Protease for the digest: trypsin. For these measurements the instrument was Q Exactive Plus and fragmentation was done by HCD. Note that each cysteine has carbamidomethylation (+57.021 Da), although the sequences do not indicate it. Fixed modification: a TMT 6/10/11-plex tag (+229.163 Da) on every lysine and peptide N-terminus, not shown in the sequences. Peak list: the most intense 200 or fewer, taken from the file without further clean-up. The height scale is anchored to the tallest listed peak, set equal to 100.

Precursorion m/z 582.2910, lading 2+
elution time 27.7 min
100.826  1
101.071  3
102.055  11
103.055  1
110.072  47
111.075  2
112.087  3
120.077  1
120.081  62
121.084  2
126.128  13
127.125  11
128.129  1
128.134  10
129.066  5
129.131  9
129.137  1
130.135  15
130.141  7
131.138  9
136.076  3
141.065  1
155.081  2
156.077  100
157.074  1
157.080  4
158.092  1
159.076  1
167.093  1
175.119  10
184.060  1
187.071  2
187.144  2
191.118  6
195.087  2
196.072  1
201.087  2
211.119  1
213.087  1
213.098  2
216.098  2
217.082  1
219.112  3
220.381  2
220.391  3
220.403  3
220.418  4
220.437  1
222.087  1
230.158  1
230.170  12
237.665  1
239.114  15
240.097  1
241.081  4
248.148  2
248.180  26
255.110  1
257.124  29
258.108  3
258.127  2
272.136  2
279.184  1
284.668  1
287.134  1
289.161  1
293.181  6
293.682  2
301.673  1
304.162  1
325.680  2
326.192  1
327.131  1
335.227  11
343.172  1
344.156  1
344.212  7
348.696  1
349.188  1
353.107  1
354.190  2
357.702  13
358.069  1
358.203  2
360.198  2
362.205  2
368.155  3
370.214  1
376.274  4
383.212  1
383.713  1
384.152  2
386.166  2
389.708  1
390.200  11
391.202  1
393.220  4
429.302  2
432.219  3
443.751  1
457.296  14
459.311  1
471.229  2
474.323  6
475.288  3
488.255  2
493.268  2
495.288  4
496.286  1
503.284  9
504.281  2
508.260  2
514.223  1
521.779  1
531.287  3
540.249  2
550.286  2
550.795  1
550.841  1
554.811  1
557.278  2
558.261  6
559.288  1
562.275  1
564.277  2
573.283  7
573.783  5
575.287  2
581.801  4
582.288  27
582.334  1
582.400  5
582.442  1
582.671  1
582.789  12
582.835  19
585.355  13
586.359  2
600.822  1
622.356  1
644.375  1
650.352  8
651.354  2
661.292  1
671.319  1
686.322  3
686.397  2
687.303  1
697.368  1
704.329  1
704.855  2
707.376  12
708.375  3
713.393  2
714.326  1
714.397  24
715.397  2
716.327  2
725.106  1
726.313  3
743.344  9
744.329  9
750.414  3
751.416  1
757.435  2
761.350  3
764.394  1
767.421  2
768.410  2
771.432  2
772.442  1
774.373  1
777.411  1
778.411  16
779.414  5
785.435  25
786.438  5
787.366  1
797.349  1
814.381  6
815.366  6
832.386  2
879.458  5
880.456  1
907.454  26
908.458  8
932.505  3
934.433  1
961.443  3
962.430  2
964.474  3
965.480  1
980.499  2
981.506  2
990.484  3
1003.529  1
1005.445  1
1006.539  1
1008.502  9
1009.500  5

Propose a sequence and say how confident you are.
1. CIFGAETH (prob. 0.99)

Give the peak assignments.
156.08 -> y1, 120.08 -> imm F, 110.07 -> imm H, 257.12 -> y2, 582.29 -> p 2+, 907.45 -> b6, 778.41 -> b5, 239.11 -> y2-H2O, 130.14 -> tag reporter, 126.13 -> tag reporter, 230.17 -> cleaved tag, 707.38 -> b4, 102.06 -> imm E, 127.13 -> tag reporter, 390.20 -> b1, 128.13 -> tag reporter, 1008.50 -> b7, 503.28 -> b2, 129.13 -> tag reporter, 131.14 -> tag reporter, 908.46 -> b6 isotope, 650.35 -> b3, 573.28 -> p-H2O 2+, 130.14 -> tag reporter, 573.78 -> p-H2O 2+ isotope, 129.07 -> int GA, 1009.50 -> b7 isotope, 779.41 -> b5 isotope, 879.46 -> a6, 157.08 -> y1 isotope, 750.41 -> a5, 708.38 -> b4 isotope, 990.48 -> b7-H2O, 368.16 -> y3-H2O, 475.29 -> a2, 258.11 -> int GAE, 101.07 -> int GA-CO, 121.08 -> imm F isotope, 362.21 -> a1, 651.35 -> b3 isotope, 386.17 -> y3, 201.09 -> int AE, 258.13 -> y2 isotope, 111.08 -> imm H isotope, 880.46 -> a6 isotope, 128.13 -> tag reporter, 514.22 -> y5, 622.36 -> a3, 751.42 -> a5 isotope, 774.37 -> y7, 661.29 -> y6, 240.10 -> int GAE-H2O, 129.14 -> tag reporter, 391.20 -> b1 isotope

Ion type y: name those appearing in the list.
y1, y2, y3, y5, y6 and y7.

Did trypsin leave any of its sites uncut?
No.